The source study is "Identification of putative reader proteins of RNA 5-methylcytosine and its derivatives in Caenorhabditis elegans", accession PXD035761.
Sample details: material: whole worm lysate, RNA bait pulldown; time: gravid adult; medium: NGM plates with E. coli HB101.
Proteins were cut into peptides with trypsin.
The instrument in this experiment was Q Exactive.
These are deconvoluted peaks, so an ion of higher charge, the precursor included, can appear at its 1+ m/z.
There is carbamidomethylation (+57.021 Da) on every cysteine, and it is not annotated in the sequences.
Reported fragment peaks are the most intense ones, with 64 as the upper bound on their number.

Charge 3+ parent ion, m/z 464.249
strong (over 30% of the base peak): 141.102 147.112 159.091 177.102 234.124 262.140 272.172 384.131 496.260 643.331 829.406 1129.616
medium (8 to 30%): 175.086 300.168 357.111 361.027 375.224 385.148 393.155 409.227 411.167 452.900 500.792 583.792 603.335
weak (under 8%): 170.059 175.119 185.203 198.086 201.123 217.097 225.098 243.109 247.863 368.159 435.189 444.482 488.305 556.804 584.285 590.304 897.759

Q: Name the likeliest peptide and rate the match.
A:
- NFERLQDLIDK (confidence 99%)

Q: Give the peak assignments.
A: 262.14: y2 | 147.11: y1 | 234.12: a2 | 375.22: y3 | 603.34: y5 | 500.79: y8++ | 488.31: y4 | 556.80: y9-NH3++

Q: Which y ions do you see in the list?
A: y1, y2, y3, y4, y5 and y8.

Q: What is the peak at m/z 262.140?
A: The ion observed at m/z 262.140 is y2. It represents the last 2 residues (DK), charge 1+.